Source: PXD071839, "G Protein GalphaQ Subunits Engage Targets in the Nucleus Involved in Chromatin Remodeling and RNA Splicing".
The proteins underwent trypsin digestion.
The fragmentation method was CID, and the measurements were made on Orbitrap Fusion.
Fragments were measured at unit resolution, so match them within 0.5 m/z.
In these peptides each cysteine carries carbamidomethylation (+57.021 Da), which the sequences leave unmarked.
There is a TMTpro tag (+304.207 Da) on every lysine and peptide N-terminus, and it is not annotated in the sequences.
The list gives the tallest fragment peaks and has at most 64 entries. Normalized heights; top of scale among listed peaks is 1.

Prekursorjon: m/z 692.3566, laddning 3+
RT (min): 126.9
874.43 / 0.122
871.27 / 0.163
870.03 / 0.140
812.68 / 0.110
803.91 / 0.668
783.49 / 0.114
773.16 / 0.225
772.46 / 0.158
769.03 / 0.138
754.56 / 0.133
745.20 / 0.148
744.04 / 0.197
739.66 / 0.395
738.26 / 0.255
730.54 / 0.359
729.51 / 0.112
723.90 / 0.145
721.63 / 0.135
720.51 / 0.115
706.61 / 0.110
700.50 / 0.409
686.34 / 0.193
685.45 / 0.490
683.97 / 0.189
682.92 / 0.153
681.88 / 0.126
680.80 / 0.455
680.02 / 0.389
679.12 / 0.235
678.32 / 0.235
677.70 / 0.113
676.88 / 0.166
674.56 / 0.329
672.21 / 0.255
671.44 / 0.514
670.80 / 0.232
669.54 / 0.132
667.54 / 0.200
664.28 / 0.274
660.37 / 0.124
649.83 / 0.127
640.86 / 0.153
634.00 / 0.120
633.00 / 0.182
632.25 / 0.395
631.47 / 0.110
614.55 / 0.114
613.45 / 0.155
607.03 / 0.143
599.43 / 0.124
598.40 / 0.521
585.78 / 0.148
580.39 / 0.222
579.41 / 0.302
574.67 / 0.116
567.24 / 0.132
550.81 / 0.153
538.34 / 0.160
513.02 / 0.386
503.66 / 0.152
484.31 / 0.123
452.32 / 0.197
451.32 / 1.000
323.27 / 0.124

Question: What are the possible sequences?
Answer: FDESTTGSNFSFK
Probability: 98%

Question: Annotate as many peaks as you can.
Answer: 451.32 (y1) | 513.02 (b7-H2O++) | 567.24 (b2) | 598.40 (y2) | 599.43 (y2 M+1) | 678.32 (b3-H2O) | 685.45 (y3) | 686.34 (y3 M+1) | 730.54 (b11-H2O++) | 739.66 (b11++) | 783.49 (b4)

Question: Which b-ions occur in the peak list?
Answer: b2, b4 and b11.

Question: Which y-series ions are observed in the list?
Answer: y1, y2 and y3.

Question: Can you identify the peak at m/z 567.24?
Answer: Peak at m/z 567.24, assigned b2: the first 2 residues (FD), charge 1+.

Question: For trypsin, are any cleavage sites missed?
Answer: None present.